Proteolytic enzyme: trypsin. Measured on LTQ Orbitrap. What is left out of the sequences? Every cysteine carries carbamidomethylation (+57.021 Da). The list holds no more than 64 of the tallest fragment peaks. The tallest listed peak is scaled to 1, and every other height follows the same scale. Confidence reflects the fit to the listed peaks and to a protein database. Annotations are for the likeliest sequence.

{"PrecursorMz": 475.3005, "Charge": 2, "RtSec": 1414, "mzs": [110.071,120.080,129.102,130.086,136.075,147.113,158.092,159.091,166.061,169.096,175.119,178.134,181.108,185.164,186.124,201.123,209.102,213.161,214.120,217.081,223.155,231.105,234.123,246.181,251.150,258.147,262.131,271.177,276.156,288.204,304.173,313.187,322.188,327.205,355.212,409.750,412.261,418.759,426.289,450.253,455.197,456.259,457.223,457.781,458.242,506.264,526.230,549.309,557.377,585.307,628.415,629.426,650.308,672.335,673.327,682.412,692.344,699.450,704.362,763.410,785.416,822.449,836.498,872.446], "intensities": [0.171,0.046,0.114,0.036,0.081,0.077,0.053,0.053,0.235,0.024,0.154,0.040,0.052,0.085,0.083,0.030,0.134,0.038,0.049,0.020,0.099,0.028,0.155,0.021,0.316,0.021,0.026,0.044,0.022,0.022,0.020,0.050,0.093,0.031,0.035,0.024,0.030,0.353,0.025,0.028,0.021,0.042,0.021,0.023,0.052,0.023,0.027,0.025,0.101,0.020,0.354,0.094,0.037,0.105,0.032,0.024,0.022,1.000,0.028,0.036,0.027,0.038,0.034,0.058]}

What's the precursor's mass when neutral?
948.586 Da = 2 × (m/z − 1.00728).

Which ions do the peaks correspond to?
imm(H) = 110.071; y1-NH3 = 158.092; y1 = 175.119; internal-HA-CO = 181.108; internal-LV-CO = 185.164; internal-HA = 209.102; internal-LV = 213.161; a2 = 223.155; b2 = 251.150; y2-NH3 = 271.177; y2 = 288.204; b3-H2O = 304.173; internal-AAGL = 313.187; b3 = 322.188; y8 2+ = 418.759; y5 = 557.377; y6 = 628.415; y7 = 699.450

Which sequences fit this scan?
IHAAGLVIR
Chance of being right: 99%

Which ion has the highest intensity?
Ion: y7. m/z: 699.450. Corresponds to the last 7 residues (AAGLVIR), charge 1+.

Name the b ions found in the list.
b2 and b3.